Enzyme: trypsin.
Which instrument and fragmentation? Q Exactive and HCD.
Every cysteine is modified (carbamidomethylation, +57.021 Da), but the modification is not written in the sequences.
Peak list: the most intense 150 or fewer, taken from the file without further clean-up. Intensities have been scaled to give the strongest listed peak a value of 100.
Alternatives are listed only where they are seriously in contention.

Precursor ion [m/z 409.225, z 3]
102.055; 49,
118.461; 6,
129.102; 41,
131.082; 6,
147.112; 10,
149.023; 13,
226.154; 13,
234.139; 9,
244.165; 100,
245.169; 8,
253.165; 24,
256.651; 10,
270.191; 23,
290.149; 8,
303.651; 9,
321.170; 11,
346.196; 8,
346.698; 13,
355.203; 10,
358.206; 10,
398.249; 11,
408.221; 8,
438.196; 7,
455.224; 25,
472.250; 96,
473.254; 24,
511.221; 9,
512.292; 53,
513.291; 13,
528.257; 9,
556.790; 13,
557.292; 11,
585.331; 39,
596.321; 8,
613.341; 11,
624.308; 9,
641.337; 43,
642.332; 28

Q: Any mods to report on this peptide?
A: No, nothing to report.

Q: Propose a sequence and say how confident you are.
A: IRQNEINNPK, 0.99

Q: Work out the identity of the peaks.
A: 102.055 = E immonium | 129.102 = y1-H2O | 147.112 = y1 | 226.154 = y2-H2O | 244.165 = y2 | 245.169 = y2 M+1 | 253.165 = b2-NH3 | 256.651 = b4++ | 270.191 = b2 | 321.170 = b5++ | 358.206 = y3 | 398.249 = b3 | 455.224 = y4-NH3 | 472.250 = y4 | 473.254 = y4 M+1 | 512.292 = b4 | 513.291 = b4 M+1 | 556.790 = y9++ | 557.292 = y9++ M+1 | 585.331 = y5 | 613.341 = a5 | 624.308 = b5-NH3 | 641.337 = b5

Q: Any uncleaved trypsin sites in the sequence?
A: Uncut after R2; total 1.